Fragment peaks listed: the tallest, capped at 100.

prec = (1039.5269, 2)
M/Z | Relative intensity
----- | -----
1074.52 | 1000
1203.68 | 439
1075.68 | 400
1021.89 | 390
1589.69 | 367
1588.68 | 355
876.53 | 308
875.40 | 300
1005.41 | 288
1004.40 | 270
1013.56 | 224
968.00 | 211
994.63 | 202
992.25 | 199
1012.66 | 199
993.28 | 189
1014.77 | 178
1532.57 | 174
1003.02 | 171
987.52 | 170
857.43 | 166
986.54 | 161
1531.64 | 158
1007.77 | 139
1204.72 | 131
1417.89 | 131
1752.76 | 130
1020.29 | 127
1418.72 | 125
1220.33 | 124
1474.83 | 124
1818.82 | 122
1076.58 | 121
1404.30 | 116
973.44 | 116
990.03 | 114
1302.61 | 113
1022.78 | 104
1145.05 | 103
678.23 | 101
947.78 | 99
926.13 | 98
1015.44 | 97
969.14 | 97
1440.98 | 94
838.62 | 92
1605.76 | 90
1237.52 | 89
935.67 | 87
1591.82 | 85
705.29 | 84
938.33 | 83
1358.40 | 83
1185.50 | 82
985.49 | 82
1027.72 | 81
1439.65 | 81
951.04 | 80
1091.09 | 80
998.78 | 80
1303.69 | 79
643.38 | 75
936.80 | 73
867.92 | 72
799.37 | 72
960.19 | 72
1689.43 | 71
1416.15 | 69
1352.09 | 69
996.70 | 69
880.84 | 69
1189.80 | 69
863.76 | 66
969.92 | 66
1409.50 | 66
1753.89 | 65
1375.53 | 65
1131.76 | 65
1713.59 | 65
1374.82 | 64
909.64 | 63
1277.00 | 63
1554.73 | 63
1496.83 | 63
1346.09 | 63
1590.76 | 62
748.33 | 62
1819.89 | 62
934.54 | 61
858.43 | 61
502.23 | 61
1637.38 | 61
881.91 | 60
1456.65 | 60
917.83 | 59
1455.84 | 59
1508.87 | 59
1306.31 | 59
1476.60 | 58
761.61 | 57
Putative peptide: GGLVYGGGDVEPEDLFNVLK
Confidence: very high
Modifications: none
Formula: C94H144N22O31
Precursor mass error: +1.2 ppm
Intensity explained: 38%
Backbone bonds with an ion: 10 of 19
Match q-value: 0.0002
Source protein: Uncharacterized protein (KP509_08G055400, A0A8T2UDD4)
Species: Ceratopteris richardii
Measured neutral mass: 2077.039 Da
Peak annotations:
1074.52	y9
1203.68	y10
1075.68	y9 iso1
1589.69	y15 iso1
1588.68	y15
876.53	y16++
875.40	b10
1004.40	b11
1532.57	y14 iso1
857.43	b10-H2O
1531.64	y14
1204.72	y10 iso1
1474.83	y13
1818.82	b18
1302.61	y11
926.13	y17++
1605.76	b16
1303.69	y11 iso1
748.33	a9
1819.89	b18 iso1
858.43	b10-H2O iso1
1456.65	y13-H2O

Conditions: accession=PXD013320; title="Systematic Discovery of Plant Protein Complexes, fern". The sample analysed here came from Ceratopteris richardii. Digest: trypsin. Acquired on Orbitrap Fusion. Expect fragment mass errors of up to 0.5 m/z.